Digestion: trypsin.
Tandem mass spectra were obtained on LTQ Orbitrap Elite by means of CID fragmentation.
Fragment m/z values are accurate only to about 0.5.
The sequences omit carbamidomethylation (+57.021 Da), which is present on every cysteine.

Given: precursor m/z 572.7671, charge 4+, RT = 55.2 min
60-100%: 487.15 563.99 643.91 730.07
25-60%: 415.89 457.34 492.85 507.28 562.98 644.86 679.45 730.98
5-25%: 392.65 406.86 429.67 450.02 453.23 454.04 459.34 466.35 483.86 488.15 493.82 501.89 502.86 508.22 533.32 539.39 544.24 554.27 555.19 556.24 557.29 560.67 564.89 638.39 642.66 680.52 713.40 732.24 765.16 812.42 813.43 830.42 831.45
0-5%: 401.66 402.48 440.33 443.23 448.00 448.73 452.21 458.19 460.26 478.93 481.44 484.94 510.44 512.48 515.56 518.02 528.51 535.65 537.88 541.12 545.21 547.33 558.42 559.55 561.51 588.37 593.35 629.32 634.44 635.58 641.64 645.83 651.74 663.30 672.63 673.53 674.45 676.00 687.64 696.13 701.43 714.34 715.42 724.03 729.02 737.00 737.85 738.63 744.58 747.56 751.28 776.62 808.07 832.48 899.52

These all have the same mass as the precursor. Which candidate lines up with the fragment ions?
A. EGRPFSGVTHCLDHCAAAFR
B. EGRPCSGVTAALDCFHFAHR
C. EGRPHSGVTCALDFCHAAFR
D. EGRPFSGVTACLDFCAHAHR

Candidate D.

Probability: 99%
Matched peaks:
- 507.28: y8++
- 563.99: y9++
- 643.91: y10++
- 429.67: y10+++
- 679.45: y11++
- 730.07: y12++
- 487.15: y12+++
- 830.42: b8
- 415.89: b8++
- 466.35: b9++
- 501.89: b10++
- 713.40: b7-H2O
- 812.42: b8-H2O
- 492.85: b10-H2O++